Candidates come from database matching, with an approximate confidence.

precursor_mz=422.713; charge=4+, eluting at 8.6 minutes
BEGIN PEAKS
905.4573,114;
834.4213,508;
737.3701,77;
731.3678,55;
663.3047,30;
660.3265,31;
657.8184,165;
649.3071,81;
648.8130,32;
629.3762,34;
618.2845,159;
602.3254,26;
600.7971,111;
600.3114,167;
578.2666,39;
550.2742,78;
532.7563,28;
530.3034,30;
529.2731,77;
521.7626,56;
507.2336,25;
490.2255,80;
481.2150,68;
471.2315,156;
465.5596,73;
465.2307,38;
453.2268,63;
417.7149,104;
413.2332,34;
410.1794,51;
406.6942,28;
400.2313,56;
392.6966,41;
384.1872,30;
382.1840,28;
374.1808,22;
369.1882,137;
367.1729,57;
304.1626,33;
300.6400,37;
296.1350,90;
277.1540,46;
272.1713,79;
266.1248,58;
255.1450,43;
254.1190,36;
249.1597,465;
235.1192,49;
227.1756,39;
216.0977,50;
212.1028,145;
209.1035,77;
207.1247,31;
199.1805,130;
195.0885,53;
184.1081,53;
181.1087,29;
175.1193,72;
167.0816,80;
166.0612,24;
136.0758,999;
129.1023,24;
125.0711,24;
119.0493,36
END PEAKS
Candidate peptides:
* LYPNTGHAPHAEQPR (prob. 99%)
Modified residues: none
Molecular formula: C74H110N24O22
Explained intensity: 77%
Backbone bonds with an ion: 13 of 14
Source protein: Hydrolase, alpha/beta fold family (MXAN_0201, Q1DFU0)
Protein positions: 284-298
Taxon: Myxococcus xanthus
Residues the ladder does not order: L1-Y2
Fragment matches:
ion	m/z
Imm-Y	136.0758
y_1	175.1193
internal HA-CO	181.1087
internal PN-CO	184.1081
internal GH	195.0885
internal PH-CO	207.1247
internal HA	209.1035
internal PN	212.1028
internal NT	216.0977
internal PH	235.1192
a_2	249.1597
y_2-NH3	255.1450
internal GHA	266.1248
y_2	272.1713
b_2	277.1540
internal TGH	296.1350
internal TGHA	367.1729
y_6^2	369.1882
y_3	400.2313
internal NTGH	410.1794
y_7^2	417.7149
y_13^3	471.2315
internal PNTGH	507.2336
y_9^2	521.7626
y_4	529.2731
y_10^2	550.2742
internal PNTGHA	578.2666
y_5	600.3114
y_11^2	600.7971
y_12-H2O^2	648.8130
y_12-NH3^2	649.3071
y_12^2	657.8184
y_6	737.3701
y_7	834.4213
y_8	905.4573

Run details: Origin (species): Myxococcus xanthus DK 1622. The digest was prepared with trypsin. Source instrument: Q Exactive.